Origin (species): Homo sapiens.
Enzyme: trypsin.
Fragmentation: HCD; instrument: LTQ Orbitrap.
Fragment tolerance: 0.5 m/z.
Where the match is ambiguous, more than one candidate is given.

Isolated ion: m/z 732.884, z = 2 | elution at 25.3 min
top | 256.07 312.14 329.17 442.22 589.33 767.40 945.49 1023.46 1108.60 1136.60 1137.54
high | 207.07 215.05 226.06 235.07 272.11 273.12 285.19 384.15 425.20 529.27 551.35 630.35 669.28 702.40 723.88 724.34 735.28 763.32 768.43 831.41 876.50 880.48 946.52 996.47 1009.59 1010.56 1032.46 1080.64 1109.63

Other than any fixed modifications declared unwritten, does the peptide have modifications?
No, none.

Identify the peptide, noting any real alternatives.
AYERNELFLPGR (firm)

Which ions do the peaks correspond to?
b9 (1136.60), y3 (329.17), b8 (1023.46), y8 (945.49), y5 (589.33), b9 iso1 (1137.54), y4 (442.22), b6 (763.32), y6 (702.40), a2 (207.07), y9^2+ (551.35), y8 iso1 (946.52), b7 (876.50), y7 (831.41), b2 (235.07), y4-17 (425.20), a6 (735.28), precursor-18^2+ (723.88), y2-17 (215.05)